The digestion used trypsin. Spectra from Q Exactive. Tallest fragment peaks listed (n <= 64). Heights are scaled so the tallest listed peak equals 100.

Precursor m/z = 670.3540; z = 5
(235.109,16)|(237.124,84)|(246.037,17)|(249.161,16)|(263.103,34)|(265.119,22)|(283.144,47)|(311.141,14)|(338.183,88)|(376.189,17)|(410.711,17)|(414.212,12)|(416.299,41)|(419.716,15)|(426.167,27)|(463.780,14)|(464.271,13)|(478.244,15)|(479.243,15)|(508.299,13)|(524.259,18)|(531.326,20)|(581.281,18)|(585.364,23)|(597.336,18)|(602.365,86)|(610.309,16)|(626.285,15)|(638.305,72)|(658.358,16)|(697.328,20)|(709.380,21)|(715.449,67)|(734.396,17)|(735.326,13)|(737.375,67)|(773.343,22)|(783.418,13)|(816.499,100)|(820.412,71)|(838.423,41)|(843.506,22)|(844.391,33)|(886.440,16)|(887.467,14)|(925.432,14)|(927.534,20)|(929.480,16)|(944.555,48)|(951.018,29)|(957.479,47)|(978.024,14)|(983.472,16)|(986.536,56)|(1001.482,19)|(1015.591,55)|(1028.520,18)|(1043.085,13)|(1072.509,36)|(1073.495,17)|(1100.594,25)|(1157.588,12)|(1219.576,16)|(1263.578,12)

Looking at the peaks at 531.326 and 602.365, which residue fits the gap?
Subtraction gives 71.039, which matches the residue mass of alanine (A) (71.037).

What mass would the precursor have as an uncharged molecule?
3346.734 Da, found by subtracting 1.00728 from the m/z and multiplying the difference by 5.

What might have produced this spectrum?
SHLWGGVTYFDIAGERPGEFIAQTLADRLK (firm, 99%)

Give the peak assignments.
816.499 [y7], 338.183 [b3], 602.365 [y5], 237.124 [TY-CO internal], 638.305 [b6], 820.412 [b8-H2O], 737.375 [b7], 715.449 [y6], 986.536 [y18(2+)], 1015.591 [y9], 944.555 [y8], 283.144 [YF-CO internal], 838.423 [b8], 416.299 [y3], 263.103 [FD internal], 951.018 [y17(2+)], 426.167 [YFD internal], 1100.594 [y20(2+)], 265.119 [TY internal], 709.380 [a7], 531.326 [y4], 927.534 [y8-NH3], 1001.482 [b9], 581.281 [b5], 524.259 [b4], 376.189 [FDI internal], 410.711 [b8-H2O(2+)], 983.472 [b9-H2O], 235.109 [FD-CO internal], 610.309 [a6], 886.440 [b16-H2O(2+)], 419.716 [b8(2+)], 978.024 [y18-NH3(2+)], 463.780 [y8-H2O(2+)], 311.141 [YF internal], 1043.085 [y19(2+)], 464.271 [y8-NH3(2+)], 508.299 [y9(2+)], 414.212 [LWGG internal], 1263.578 [b11]

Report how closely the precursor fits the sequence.
Using the theoretical m/z of 670.3492, one obtains an error of +7.1 ppm.

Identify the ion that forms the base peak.
The identity of the m/z 816.499 peak is y7: the last 7 residues (TLADRLK), charge 1+.

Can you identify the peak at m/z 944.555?
What appears at m/z 944.555 is y8, namely the last 8 residues (QTLADRLK), charge 1+.